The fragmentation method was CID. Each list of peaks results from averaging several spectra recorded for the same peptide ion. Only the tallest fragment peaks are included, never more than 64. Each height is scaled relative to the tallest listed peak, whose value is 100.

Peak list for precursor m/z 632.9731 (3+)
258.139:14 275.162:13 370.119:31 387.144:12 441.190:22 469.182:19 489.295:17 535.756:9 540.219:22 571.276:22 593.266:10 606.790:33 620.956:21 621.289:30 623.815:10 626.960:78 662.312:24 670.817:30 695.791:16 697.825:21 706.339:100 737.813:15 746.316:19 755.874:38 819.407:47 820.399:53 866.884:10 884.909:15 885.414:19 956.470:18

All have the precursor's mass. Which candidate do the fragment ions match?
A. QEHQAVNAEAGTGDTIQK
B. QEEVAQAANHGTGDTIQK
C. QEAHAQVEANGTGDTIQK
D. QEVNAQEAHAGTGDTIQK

B. Looking at matched b and y ions, we get 5 for A, 13 for B, 5 for C and 5 for D.

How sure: confident
Marked peaks: 258.139 is y2-NH3, 275.162 is y2, 370.119 is b3-NH3, 387.144 is b3, 469.182 is b4-NH3, 489.295 is y4, 535.756 is y10^2, 540.219 is b5-NH3, 571.276 is y11^2, 606.790 is y12^2, 626.960 is prec-H2O^3, 662.312 is y13-NH3^2, 670.817 is y13^2, 695.791 is b14-H2O^2, 697.825 is y14-NH3^2, 706.339 is y14^2, 746.316 is b15-H2O^2, 755.874 is y15^2, 819.407 is y8, 820.399 is y16^2, 866.884 is b17-H2O^2, 884.909 is y17^2, 885.414 is y17^2 13C, 956.470 is y9